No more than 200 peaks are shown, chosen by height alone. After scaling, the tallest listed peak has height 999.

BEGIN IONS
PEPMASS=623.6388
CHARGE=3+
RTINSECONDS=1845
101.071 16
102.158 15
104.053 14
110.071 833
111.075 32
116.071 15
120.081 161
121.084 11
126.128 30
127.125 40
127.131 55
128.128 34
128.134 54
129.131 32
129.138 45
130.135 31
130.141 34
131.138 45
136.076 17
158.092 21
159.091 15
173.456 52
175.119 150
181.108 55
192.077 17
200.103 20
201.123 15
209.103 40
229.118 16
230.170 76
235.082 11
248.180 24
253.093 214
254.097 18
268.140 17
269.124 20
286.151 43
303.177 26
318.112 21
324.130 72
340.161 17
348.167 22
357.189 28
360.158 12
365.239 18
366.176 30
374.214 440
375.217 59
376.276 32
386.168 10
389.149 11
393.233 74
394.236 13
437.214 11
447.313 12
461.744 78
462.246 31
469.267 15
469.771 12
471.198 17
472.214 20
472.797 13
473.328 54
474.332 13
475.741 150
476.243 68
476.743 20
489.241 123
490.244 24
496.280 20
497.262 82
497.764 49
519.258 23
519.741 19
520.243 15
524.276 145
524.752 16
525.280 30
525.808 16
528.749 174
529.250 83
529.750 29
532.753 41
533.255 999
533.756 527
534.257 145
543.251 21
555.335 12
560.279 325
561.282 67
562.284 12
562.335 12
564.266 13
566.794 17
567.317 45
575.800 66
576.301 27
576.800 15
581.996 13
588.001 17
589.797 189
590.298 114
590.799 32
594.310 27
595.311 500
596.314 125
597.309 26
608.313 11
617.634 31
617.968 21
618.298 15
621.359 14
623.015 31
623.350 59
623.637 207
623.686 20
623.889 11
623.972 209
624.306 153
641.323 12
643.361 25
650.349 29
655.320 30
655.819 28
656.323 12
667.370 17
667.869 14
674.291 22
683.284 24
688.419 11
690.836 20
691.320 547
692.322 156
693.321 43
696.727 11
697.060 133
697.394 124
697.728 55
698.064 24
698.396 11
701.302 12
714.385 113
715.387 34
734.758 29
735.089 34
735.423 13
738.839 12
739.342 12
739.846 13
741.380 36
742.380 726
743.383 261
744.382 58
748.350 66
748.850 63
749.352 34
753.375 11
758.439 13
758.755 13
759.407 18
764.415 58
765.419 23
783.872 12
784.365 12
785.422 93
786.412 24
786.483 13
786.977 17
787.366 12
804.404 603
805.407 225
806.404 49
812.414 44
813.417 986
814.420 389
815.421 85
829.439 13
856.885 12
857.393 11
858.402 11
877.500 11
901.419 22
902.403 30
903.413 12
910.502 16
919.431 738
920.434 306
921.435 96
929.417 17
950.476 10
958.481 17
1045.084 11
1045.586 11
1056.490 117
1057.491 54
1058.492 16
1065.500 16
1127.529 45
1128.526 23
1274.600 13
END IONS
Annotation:
mz,ion
175.119,y1
303.177,y2
374.214,y3
489.241,y4
560.279,y5
691.320,y6
804.404,y7
919.431,y8
1056.490,y9
528.749,y9++
1127.529,y10
564.266,y10++
1274.600,y11
738.839,y13++
393.233,b1
524.276,b2
595.311,b3
742.380,b4
813.417,b5
950.476,b6
475.741,b6++
1065.500,b7
533.255,b7++
589.797,b8++
655.320,b9++
690.836,b10++
748.350,b11++
783.872,b12++
158.092,y1-NH3
286.151,y2-NH3
357.189,y3-NH3
472.214,y4-NH3
543.251,y5-NH3
674.291,y6-NH3
901.419,y8-H2O
902.403,y8-NH3
519.741,y9-H2O++
739.342,b11-H2O++
365.239,a1
496.280,a2
567.317,a3
714.385,a4
785.422,a5
617.634,parent-H2O+++
623.637,parent+++
181.108,internal AH-CO
200.103,internal AQ
201.123,internal DL-CO
209.103,internal AH
229.118,internal DL
253.093,internal HD
318.112,internal MAD
324.130,internal AHD
360.158,internal DLM
366.176,internal HDL
386.168,internal ADAQ
389.149,internal MADA
437.214,internal AHDL
471.198,internal FAHD
101.071,Imm-Q
104.053,Imm-M
110.071,Imm-H
120.081,Imm-F
136.076,Imm-Y
230.170,cleaved tag
126.128,tag reporter
127.125,tag reporter
127.131,tag reporter
128.128,tag reporter
128.134,tag reporter
129.131,tag reporter
129.138,tag reporter
130.135,tag reporter
130.141,tag reporter
131.138,tag reporter
111.075,Imm-H iso1
121.084,Imm-F iso1
254.097,internal HD iso1
375.217,y3 iso1
394.236,b1 iso1
476.243,b6++ iso1
476.743,b6++ iso2
490.244,y4 iso1
520.243,y9-H2O++ iso1
525.280,b2 iso1
529.250,y9++ iso1
529.750,y9++ iso2
533.756,b7++ iso1
534.257,b7++ iso2
561.282,y5 iso1
562.284,y5 iso2
590.298,b8++ iso1
590.799,b8++ iso2
596.314,b3 iso1
617.968,parent-H2O+++ iso1
618.298,parent-H2O+++ iso2
623.972,parent+++ iso1
624.306,parent+++ iso2
655.819,b9++ iso1
656.323,b9++ iso2
692.322,y6 iso1
693.321,y6 iso2
715.387,a4 iso1
739.846,b11-H2O++ iso1
743.383,b4 iso1
744.382,b4 iso2
748.850,b11++ iso1
749.352,b11++ iso2
805.407,y7 iso1
806.404,y7 iso2
814.420,b5 iso1
815.421,b5 iso2
903.413,y8-NH3 iso1
920.434,y8 iso1
921.435,y8 iso2
1057.491,y9 iso1
1058.492,y9 iso2
1128.526,y10 iso1
Proposed sequence: (tmt)-YMAFAHDLMADAQR
How sure: confident, 99%
Competing matches: none found
Mods: a TMT 6/10/11-plex tag on the N-terminus
Molecular formula: C79[13C]4H126N21[15N]O23S2
Theoretical neutral mass: 1867.8912 Da
Intensity explained: 87%
Bonds covered: 13 of 13
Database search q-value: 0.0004
From protein: Arylsulfatase A (ARSA, P15289)
Position in protein: 201-214
Organism: Homo sapiens
Observed mass: 1867.895 Da
Order not shown by the fragments: none

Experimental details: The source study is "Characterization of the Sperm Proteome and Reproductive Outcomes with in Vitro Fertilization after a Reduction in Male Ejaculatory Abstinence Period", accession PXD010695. Source species: Homo sapiens. Protein cleavage by trypsin. Instrument = Orbitrap Fusion; fragmentation = HCD.